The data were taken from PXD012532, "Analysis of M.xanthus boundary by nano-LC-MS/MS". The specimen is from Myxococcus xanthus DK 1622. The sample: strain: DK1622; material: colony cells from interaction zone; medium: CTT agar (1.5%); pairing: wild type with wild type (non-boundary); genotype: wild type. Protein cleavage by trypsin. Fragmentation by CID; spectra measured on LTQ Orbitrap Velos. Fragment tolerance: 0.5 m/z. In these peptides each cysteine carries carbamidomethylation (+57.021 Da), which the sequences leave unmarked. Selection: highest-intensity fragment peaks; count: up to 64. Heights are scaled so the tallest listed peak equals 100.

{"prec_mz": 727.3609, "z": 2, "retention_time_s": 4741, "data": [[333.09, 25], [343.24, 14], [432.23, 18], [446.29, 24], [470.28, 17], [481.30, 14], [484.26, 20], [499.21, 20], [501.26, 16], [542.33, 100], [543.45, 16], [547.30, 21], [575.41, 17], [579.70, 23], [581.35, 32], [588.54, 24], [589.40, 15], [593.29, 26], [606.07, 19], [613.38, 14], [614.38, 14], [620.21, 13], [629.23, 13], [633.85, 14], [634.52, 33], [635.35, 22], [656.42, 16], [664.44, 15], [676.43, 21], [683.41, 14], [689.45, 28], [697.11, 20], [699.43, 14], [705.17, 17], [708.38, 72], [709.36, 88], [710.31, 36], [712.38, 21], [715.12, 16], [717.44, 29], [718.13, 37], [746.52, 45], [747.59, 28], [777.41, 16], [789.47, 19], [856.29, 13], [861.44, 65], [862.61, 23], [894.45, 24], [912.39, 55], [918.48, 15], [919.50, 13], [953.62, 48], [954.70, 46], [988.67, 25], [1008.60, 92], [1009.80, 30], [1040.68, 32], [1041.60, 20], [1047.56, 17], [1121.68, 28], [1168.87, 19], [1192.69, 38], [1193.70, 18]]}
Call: TCALFDGFPAQVK [high, 99%]
Modified residues: only the fixed ones
Formula: C66H100N16O19S
Calculated mass: 1452.7071 Da
Mass error: +0.1 ppm
Backbone bonds with an ion: 7 of 12
Measured neutral mass: 1452.707 Da
Order not fixed by the main ion series: T1-C2, P9-K13
Annotated peaks:
* 542.33 = y5
* 1008.60 = y9
* 708.38 = b6
* 861.44 = y8
* 912.39 = b8
* 746.52 = y7
* 1192.69 = y11
* 718.13 = parent-H2O^2+
* 1009.80 = y9 13C
* 747.59 = y7 13C
* 689.45 = y6
* 1121.68 = y10
* 593.29 = b5
* 333.09 = b3
* 894.45 = b8-H2O
* 446.29 = b4
* 862.61 = y8 13C
* 1193.70 = y11 13C
* 575.41 = b5-H2O
* 543.45 = y5 13C